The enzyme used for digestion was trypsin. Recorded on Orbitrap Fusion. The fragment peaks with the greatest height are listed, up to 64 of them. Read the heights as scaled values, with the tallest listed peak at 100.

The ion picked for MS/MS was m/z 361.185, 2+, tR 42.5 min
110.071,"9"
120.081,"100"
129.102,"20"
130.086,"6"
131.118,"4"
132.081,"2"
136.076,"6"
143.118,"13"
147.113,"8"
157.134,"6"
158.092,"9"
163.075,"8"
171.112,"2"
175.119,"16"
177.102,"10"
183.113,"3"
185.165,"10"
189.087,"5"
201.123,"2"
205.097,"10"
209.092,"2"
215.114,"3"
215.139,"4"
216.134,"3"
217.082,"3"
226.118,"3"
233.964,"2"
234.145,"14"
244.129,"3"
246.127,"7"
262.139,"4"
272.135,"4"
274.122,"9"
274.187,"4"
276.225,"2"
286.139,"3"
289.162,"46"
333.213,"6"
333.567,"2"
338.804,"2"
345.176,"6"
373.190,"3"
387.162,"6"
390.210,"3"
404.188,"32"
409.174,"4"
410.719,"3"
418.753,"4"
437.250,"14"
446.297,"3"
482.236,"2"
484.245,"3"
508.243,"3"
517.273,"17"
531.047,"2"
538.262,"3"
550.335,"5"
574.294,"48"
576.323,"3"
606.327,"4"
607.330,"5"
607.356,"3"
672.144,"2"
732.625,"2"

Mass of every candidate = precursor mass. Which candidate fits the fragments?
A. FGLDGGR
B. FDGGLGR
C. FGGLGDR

Answer: A (FGLDGGR).

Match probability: 0.99
Assignments:
120.08	immonium F
143.12	GL-CO internal
158.09	y1-NH3+
171.11	GL internal
175.12	y1+
177.10	a2+
205.10	b2+
215.11	y2-NH3+
272.14	y3-NH3+
286.14	GLD internal
289.16	y3+
387.16	y4-NH3+
404.19	y4+
517.27	y5+
574.29	y6+